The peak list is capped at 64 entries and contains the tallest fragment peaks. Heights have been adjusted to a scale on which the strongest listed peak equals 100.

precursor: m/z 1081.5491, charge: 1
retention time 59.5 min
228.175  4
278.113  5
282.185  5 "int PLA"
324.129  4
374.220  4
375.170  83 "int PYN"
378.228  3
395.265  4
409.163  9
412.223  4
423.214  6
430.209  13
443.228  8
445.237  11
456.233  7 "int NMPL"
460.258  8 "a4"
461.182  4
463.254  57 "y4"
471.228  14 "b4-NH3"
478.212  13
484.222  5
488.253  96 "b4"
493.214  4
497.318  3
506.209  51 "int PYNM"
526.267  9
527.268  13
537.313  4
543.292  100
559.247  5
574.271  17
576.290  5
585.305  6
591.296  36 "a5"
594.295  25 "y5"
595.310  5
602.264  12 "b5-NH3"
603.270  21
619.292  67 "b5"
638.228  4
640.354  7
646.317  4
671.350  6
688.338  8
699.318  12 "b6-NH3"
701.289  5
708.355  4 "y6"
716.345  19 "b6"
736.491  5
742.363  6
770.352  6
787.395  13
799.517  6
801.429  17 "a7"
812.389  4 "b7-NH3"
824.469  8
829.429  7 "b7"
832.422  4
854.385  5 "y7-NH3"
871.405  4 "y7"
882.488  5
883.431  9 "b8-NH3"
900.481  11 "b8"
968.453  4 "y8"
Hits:
* LPYNMPLAY [very strong]
Calculated mass: 1080.5314 Da; Bond coverage: 8 of 8; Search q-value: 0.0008; From protein: Transmembrane channel-like protein 6 (TMC6, Q7Z403); Location: 335-343; Organism: Homo sapiens; Order not fixed by the main ion series: none

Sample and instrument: Origin (species): Homo sapiens. Sample details: material: pancreatic islets; clinical group: non-diabetic donor; treatment: none (untreated); extract: HLA class I-bound peptides (W6/32 immunoprecipitation). No protease was added before measurement. Acquisition instrument: timsTOF SCP.